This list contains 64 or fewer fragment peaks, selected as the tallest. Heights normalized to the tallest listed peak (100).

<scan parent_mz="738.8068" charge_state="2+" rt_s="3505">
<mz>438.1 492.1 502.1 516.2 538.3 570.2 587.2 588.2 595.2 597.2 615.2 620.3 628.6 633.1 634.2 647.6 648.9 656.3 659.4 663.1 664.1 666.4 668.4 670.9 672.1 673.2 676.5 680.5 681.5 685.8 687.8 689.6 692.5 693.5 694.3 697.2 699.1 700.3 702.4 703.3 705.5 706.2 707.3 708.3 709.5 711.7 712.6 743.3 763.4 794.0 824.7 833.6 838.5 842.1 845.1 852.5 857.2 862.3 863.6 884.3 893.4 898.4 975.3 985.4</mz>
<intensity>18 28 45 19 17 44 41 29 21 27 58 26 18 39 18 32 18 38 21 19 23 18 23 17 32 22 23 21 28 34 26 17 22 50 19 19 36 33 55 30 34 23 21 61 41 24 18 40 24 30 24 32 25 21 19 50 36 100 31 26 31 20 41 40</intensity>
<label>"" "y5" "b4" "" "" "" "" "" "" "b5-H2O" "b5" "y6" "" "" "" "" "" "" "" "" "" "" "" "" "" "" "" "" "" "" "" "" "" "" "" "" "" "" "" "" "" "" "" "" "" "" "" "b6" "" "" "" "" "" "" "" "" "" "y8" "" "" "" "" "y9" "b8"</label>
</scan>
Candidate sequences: {"DEQELQNQGESAE": 0.90}
Modified residues: none
Molecular formula: C57H89N17O29
Monoisotopic mass: 1475.6012 Da
Matched intensity: 21%
Protein match: Mitochondrial acidic protein mam33 (SPBC776.07, O94675)
Protein positions: 134-146
Species: Schizosaccharomyces pombe
Order not fixed by the main ion series: D1-E4, G9-E13

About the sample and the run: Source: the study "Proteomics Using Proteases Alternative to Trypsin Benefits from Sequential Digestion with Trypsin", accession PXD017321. Species of origin: Schizosaccharomyces pombe OY26. Sample conditions: strain: oy26; material: whole cell lysate; extract: in-gel digest with AspN. Proteolysis: Asp-N. MS2 spectra: CID, acquired on LTQ Orbitrap Elite. Fragment m/z values are accurate only to about 0.5.